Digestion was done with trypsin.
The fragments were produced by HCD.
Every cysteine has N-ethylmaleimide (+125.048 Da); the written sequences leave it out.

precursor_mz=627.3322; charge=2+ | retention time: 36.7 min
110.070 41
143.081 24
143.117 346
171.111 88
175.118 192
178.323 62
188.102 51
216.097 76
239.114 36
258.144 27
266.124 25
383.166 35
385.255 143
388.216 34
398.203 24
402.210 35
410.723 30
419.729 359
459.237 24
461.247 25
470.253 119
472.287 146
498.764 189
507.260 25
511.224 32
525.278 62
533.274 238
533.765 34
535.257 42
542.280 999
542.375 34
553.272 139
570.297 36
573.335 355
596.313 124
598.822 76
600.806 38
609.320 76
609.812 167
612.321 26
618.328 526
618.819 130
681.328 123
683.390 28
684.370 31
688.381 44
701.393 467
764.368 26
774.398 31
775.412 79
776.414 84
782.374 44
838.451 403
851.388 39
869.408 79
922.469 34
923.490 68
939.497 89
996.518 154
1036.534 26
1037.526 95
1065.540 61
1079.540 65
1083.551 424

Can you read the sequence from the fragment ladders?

The precursor, m/z 627.3322 with charge state 2+, has neutral mass 1252.650 Da.

From the C-terminus, the y series, with water plus one proton (19.018) as its origin:
y1 175.118: +156.100 = R
y3 385.255: +210.137 = a gap consistent with L/I + P
y4 472.287: +87.032 = S
y5 573.335: +101.048 = T
y6 701.393: +128.058 = Q
y7 838.451: +137.058 = H
y8 939.497: +101.046 = T
y9 996.518: +57.021 = G
y10 1083.551: +87.033 = S
Subtract the last y ion from the whole peptide (MH+): 170.11 = a gap consistent with A + V, or G + L/I

b series, N-terminal end first, starting from the mass of a proton (1.007):
b2 171.111: +170.104 = a gap consistent with A + V, or G + L/I
b3 258.144: +87.033 = S
b ion 553.272: +295.128 = residues left unassigned
b ion 681.328: +128.056 = Q
b ion 782.374: +101.046 = T
b ion 869.408: +87.034 = S
b ion 1079.540: +210.132 = a gap consistent with L/I + P
Whole peptide (MH+, less water) minus the last b ion: 156.11 = R

That gives {170.104}SGTHQTS{210.132}R; these steps do not settle the rest.

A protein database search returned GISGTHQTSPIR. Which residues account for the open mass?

170.104 = GI (calculated 170.106)
210.132 = PI (calculated 210.137)
The whole peptide comes to 1252.652 Da, against 1252.650 measured.

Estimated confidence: 0.99
Peak labels:
- 110.070: immonium H
- 143.117: a2
- 171.111: b2
- 175.118: y1
- 239.114: internal TH
- 258.144: b3
- 266.124: internal HQ
- 383.166: internal SGTH
- 385.255: y3
- 398.203: b5-H2O
- 410.723: y7-H2O²⁺
- 419.729: y7²⁺
- 461.247: y8-H2O²⁺
- 470.253: y8²⁺
- 472.287: y4
- 498.764: y9²⁺
- 525.278: a6
- 533.274: y10-H2O²⁺
- 533.765: y10-NH3²⁺
- 535.257: b6-H2O
- 542.280: y10²⁺
- 553.272: b6
- 573.335: y5
- 598.822: y11²⁺
- 618.328: parent-H2O²⁺
- 618.819: parent-NH3²⁺
- 681.328: b7
- 684.370: y6-NH3
- 701.393: y6
- 764.368: b8-H2O
- 782.374: b8
- 838.451: y7
- 869.408: b9
- 922.469: y8-NH3
- 939.497: y8
- 996.518: y9
- 1065.540: y10-H2O
- 1079.540: b11
- 1083.551: y10